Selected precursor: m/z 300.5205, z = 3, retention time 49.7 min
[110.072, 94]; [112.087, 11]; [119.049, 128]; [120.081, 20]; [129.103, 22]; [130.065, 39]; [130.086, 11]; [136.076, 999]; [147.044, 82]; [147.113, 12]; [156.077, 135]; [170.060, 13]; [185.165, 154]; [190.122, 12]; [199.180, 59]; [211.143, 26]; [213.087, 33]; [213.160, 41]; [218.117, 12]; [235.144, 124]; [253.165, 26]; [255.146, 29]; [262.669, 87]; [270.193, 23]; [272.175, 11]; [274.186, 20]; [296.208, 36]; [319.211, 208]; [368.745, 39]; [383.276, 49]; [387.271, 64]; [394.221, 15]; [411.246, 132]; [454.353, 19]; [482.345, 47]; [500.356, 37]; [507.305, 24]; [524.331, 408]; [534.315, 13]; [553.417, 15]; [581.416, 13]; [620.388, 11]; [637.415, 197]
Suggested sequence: YVLIRVH
Reliability: near certain
Modifications: none
Molecular formula: C43H70N12O9
Theoretical neutral mass: 898.5389 Da
Matched intensity: 80%
Bonds covered: 6 of 6
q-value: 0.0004
Source protein: 14 kDa phosphohistidine phosphatase (Phpt1, Q9DAK9)
Protein's organism: Mus musculus
Measured neutral mass: 898.540 Da
Specificity: one end was not made by the enzyme
Annotated peaks:
136.076: immonium Y
524.331: y4
319.211: y5²⁺
637.415: y5
185.165: internal VL-CO
156.077: y1
411.246: y3
235.144: a2
110.072: immonium H
262.669: y4²⁺
383.276: internal LIR
482.345: internal VLIR
213.160: internal VL
368.745: y6²⁺
255.146: y2
507.305: y4-NH3
270.193: internal IR
394.221: y3-NH3
620.388: y5-NH3
112.087: immonium R-NH3

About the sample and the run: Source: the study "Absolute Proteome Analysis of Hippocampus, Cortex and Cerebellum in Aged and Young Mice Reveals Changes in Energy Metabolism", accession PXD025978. Sample organism: Mus musculus. Proteins were digested with trypsin. Acquisition details: instrument Q Exactive HF, fragmentation HCD.